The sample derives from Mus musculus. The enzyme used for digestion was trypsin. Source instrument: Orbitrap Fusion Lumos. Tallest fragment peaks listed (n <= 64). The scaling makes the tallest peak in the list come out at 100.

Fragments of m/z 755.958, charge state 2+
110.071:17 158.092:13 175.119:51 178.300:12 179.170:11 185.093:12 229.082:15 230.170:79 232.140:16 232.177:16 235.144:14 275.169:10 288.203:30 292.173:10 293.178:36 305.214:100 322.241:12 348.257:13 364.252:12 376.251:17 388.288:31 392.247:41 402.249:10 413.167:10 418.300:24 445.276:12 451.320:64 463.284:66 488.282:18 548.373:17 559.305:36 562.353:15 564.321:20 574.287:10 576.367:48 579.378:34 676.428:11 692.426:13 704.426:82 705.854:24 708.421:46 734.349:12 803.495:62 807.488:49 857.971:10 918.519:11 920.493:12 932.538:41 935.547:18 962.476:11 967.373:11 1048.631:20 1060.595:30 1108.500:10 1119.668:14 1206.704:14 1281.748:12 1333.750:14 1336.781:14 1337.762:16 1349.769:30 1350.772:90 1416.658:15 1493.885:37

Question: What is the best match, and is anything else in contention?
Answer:
  [TMTpro]-SALQVEQK[TMTpro] (99%)

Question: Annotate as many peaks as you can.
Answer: 305.21 = whole tag | 364.25 = a1+ | 392.25 = b1+ | 445.28 = b2-H2O+ | 451.32 = y1+ | 463.28 = b2+ | 548.37 = a3+ | 562.35 = y2-NH3+ | 576.37 = b3+ | 579.38 = y2+ | 676.43 = a4+ | 704.43 = b4+ | 708.42 = y3+ | 803.50 = b5+ | 807.49 = y4+ | 918.52 = y5-NH3+ | 932.54 = b6+ | 935.55 = y5+ | 1048.63 = y6+ | 1060.60 = b7+ | 1119.67 = y7+

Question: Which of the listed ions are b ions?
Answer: b1, b2, b3, b4, b5, b6 and b7.

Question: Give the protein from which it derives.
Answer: Arf-GAP with SH3 domain, ANK repeat and PH domain-containing protein 2 (Asap2, Q7SIG6), residues 275 to 282.